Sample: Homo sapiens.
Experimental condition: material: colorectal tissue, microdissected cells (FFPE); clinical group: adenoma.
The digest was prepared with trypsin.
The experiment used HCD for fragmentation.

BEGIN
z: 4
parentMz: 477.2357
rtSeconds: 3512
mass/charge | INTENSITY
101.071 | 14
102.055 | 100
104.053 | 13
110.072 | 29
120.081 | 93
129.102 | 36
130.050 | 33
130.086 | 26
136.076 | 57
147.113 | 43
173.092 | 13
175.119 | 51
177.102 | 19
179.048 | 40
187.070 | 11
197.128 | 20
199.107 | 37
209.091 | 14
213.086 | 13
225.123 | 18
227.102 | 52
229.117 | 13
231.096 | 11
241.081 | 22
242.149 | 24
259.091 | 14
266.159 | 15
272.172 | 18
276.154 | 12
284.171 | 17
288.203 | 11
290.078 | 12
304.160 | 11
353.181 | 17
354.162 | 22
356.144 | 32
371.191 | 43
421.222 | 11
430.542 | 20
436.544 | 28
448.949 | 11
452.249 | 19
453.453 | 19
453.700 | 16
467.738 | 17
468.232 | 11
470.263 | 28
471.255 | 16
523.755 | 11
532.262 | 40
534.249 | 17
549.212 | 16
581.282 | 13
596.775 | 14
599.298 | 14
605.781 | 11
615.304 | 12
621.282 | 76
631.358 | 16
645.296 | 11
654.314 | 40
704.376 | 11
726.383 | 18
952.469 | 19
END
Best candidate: QLEVEPEEPEAENKHK
ID confidence: confident, 99%
Modified residues: none
Molecular formula: C81H128N22O31
Cleavages seen: 9 of 15
From protein: Lon protease homolog, mitochondrial (LONP1, P36776)
Position in protein: 219-234
Measured neutral mass: 1904.914 Da
Residues whose order the peaks leave open: Q1-L2, P9-E10, A11-K14
Ion assignments:
101.071	a1
102.055	E immonium
110.072	H immonium
129.102	y1-H2O
130.086	y1-NH3
147.113	y1
225.123	b2-NH3
242.149	b2
266.159	y2-H2O
284.171	y2
353.181	b3-H2O
354.162	b3-NH3
356.144	EPE internal
371.191	b3
436.544	y11+++
452.249	b4-H2O
467.738	y8-H2O++
468.232	y8-NH3++
470.263	b4
532.262	y9-H2O++
581.282	b5-H2O
596.775	y10-H2O++
599.298	b5
605.781	y10++
654.314	y11++
726.383	y6
952.469	y8